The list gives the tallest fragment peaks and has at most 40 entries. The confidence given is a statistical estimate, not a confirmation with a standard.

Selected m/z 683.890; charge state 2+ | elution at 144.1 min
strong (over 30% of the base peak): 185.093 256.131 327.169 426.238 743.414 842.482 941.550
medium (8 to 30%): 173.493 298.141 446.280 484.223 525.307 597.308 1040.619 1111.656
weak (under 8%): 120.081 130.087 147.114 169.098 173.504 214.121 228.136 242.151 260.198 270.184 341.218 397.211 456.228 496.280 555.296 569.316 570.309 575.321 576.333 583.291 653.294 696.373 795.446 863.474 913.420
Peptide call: (ac)-AAAAVVVPAEWIK
Confidence: 0.99
Lower-ranked matches: nothing close
Share of listed intensity explained: 89%
Backbone bonds with an ion: 10 of 12
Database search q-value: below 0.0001
Taxon: Homo sapiens
Measured neutral mass: 1365.765 Da
Order not fixed by the main ion series: A1-A2, P8-A9
Peak identities:
m/z 130.087: y(1)-NH3+
m/z 147.114: y(1)+
m/z 169.098: internal PA
m/z 185.093: b(2)+
m/z 214.121: internal AAA
m/z 228.136: a(3)+
m/z 242.151: internal AAV
m/z 256.131: b(3)+
m/z 260.198: y(2)+
m/z 270.184: internal AVV
m/z 298.141: internal PAE
m/z 327.169: b(4)+
m/z 341.218: internal AAVV
m/z 397.211: internal VPAE
m/z 426.238: b(5)+
m/z 446.280: y(3)+
m/z 484.223: internal PAEW
m/z 525.307: b(6)+
m/z 575.321: y(4)+
m/z 597.308: internal PAEWI
m/z 743.414: y(6)+
m/z 842.482: y(7)+
m/z 941.550: y(8)+
m/z 1040.619: y(9)+
m/z 1111.656: y(10)+

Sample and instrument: The analysed material came from Homo sapiens. The sample: material: immortalized podocytes, streptavidin pulldown; treatment: BioID bait Cdc42; genotype: wild type. Digestion of the proteins employed trypsin. The measurements were made on Orbitrap Fusion.